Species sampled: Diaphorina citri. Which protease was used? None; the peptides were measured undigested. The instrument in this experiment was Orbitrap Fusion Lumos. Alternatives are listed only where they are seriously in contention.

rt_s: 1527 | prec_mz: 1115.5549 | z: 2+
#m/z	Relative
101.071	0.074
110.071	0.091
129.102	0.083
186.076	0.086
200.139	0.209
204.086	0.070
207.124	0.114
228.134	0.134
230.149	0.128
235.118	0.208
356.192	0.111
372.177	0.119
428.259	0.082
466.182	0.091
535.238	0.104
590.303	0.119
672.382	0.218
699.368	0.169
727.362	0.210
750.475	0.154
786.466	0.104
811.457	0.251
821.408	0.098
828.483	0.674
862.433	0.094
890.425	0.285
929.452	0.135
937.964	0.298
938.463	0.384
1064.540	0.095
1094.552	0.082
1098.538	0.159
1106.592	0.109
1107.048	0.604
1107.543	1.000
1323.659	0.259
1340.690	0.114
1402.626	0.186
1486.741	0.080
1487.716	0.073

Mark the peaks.
428.259 = y4 | 672.382 = y6 | 828.483 = y7 | 1340.690 = y11 | 937.964 = y15 2+ | 228.134 = b2 | 356.192 = b3 | 590.303 = b5 | 727.362 = b6 | 890.425 = b7 | 1402.626 = b11 | 811.457 = y7-NH3 | 1323.659 = y11-NH3 | 929.452 = y15-NH3 2+ | 200.139 = a2 | 699.368 = a6 | 862.433 = a7 | 1107.048 = precursor-NH3 2+ | 207.124 = int. PH-CO | 235.118 = int. PH | 372.177 = int. PHH | 535.238 = int. PHHY | 101.071 = Q immonium | 110.071 = H immonium | 938.463 = y15 2+ isotope | 1107.543 = precursor-NH3 2+ isotope

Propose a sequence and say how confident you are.
#1 NIQPHHYPHYDRPFPRVG (very strong, 99%)